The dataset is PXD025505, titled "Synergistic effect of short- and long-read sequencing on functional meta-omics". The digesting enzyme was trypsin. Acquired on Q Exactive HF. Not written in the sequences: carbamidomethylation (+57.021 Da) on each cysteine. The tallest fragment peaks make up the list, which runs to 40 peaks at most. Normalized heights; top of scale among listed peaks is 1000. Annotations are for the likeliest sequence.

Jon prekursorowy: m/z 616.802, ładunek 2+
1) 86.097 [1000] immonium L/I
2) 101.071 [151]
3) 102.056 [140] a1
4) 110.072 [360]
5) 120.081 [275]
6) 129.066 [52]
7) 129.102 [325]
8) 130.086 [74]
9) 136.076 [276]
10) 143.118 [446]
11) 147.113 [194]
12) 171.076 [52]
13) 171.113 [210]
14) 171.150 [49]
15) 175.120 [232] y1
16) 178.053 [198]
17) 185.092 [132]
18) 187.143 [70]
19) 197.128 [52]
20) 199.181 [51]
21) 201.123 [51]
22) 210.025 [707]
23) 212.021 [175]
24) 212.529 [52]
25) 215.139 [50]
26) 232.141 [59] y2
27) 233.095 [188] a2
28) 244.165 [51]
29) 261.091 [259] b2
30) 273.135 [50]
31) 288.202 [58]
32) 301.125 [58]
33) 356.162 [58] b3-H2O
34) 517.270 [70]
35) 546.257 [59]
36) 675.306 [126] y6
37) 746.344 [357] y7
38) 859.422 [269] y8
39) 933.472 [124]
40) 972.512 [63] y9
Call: EMILAENAEGR
Assignment confidence: confident, 99%
Calculated mass: 1231.5867 Da | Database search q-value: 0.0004 | Precursor neutral mass: 1231.589 Da